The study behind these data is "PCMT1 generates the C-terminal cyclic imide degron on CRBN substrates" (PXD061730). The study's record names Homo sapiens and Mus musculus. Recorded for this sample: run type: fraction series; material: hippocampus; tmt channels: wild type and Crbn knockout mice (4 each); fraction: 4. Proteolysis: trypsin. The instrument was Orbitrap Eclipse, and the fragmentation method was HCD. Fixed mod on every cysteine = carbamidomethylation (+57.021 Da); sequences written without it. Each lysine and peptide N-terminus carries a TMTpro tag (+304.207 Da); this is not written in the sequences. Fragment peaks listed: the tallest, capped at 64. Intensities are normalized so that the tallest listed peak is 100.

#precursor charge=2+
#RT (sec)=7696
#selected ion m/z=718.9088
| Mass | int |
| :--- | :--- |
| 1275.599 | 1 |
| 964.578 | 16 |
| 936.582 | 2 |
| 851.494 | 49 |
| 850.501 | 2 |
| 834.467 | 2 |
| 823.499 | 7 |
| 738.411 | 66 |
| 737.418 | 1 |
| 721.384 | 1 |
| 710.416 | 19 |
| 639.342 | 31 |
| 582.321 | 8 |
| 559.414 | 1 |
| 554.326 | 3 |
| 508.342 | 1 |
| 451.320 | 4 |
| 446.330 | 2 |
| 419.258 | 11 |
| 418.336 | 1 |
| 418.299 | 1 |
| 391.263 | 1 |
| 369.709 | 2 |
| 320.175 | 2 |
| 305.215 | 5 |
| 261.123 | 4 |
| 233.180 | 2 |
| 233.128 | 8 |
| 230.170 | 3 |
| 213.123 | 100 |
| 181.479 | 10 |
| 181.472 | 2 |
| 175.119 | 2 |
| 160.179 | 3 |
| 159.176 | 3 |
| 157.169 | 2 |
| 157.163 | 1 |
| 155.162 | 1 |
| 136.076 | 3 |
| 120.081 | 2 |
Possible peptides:
1. NYGVIIPYPP, probability 0.99
Mods: only the fixed ones
Formula: C64[13C]7H106N12[15N]2O17
Calculated mass: 1435.8036 Da
Bond coverage: 7 of 9
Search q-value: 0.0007
Precursor neutral mass: 1435.803 Da
Fragment matches: imm(Y) = 136.08; y2+ = 213.12; int PY-CO = 233.13; int PY = 261.12; intact tag = 305.22; a1+ = 391.26; b1+ = 419.26; a2+ = 554.33; b2+ = 582.32; b3+ = 639.34; a4+ = 710.42; b4-NH3+ = 721.38; b4+ = 738.41; a5+ = 823.50; b5-NH3+ = 834.47; b5+ = 851.49; a6+ = 936.58; b6+ = 964.58